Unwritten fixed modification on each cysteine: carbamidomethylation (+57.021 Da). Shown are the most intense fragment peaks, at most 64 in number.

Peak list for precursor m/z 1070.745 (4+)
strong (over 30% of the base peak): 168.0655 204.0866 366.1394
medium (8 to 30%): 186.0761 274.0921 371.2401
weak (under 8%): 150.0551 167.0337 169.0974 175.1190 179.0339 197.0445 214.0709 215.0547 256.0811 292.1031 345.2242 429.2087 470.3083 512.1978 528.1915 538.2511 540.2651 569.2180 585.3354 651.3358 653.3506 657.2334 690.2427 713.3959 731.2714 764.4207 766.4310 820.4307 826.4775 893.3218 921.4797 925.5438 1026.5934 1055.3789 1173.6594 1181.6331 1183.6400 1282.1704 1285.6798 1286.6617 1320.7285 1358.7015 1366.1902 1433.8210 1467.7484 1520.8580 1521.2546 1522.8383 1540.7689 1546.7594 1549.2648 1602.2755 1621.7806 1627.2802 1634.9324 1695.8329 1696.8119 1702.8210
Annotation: y1 +R at 175.1190; y3 +PV at 371.2401; y4 +V at 470.3083; y5 +D at 585.3354; y6 +Q at 713.3959; y7 +L at 826.4775; y8 +V at 925.5438; y9 +T at 1026.5934; y10 +F at 1173.6594; y11 +F at 1320.7285; y12 +L at 1433.8210; y13 +S at 1520.8580; b4 at 429.2087; b2-H2O at 169.0974; HexNAc-2H2O at 168.0655; HexNAc-H2O at 186.0761; HexNAc at 204.0866; NeuAc-H2O at 274.0921; NeuAc at 292.1031; HexHexNAc at 366.1394; Hex2HexNAc at 528.1915; HexHexNAcNeuAc at 657.2334; Y1++ at 1183.6400; Y3++ at 1366.1902
Putative IDs: {"VSNQTLSLFFTVLQDVPVR plus an N-glycan near 2117 Da; its composition is open": "high"}
Measured neutral mass: 4278.951 Da

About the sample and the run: The enzyme used for digestion was trypsin. The data were collected using HCD fragmentation.